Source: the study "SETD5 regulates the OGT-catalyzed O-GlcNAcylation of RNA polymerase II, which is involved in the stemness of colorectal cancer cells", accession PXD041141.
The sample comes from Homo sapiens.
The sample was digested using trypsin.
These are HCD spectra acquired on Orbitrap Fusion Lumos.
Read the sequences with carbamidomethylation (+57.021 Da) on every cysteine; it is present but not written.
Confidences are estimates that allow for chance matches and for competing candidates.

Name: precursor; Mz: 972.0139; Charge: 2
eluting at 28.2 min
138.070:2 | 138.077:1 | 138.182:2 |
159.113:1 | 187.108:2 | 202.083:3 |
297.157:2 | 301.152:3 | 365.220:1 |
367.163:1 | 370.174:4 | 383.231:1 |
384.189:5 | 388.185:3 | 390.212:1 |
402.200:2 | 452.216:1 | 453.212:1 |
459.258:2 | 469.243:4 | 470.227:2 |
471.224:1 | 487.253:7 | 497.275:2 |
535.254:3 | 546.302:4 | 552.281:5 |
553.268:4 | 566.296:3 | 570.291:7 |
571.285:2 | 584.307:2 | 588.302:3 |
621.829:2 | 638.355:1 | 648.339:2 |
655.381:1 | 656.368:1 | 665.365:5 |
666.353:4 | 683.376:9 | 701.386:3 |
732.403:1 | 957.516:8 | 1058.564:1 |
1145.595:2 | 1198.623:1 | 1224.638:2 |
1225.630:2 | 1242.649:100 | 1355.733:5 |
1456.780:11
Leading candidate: SVSNVTIPSTPQSVGVNTR
Probability correct: 99%
Monoisotopic mass: 1942.0120 Da | Precursor error: +0.7 ppm | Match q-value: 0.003 | Protein: Histone-lysine N-methyltransferase SETD5 (SETD5, Q9C0A6) | Position in protein: 570-588 | Taxon: Homo sapiens | Neutral mass: 1942.013 Da
Peaks accounted for:
138.070:2 = ? | 138.077:1 = ? | 138.182:2 = ? |
159.113:1 = a2 | 187.108:2 = b2 | 202.083:3 = internal-SN |
297.157:2 = ? | 301.152:3 = internal-VSN | 365.220:1 = ? |
367.163:1 = ? | 370.174:4 = b4-H2O | 383.231:1 = ? |
384.189:5 = ? | 388.185:3 = b4 | 390.212:1 = y3 |
402.200:2 = internal-SNVT | 452.216:1 = ? | 453.212:1 = ? |
459.258:2 = a5 | 469.243:4 = b5-H2O | 470.227:2 = b5-NH3 |
471.224:1 = ? | 487.253:7 = b5 | 497.275:2 = ? |
535.254:3 = ? | 546.302:4 = y5 | 552.281:5 = ? |
553.268:4 = ? | 566.296:3 = ? | 570.291:7 = b6-H2O |
571.285:2 = ? | 584.307:2 = ? | 588.302:3 = b6 |
621.829:2 = y12^2 | 638.355:1 = ? | 648.339:2 = ? |
655.381:1 = ? | 656.368:1 = ? | 665.365:5 = ? |
666.353:4 = ? | 683.376:9 = b7-H2O | 701.386:3 = b7 |
732.403:1 = y7 | 957.516:8 = y9 | 1058.564:1 = y10 |
1145.595:2 = y11 | 1198.623:1 = ? | 1224.638:2 = y12-H2O |
1225.630:2 = y12-NH3 | 1242.649:100 = y12 | 1355.733:5 = y13 |
1456.780:11 = y14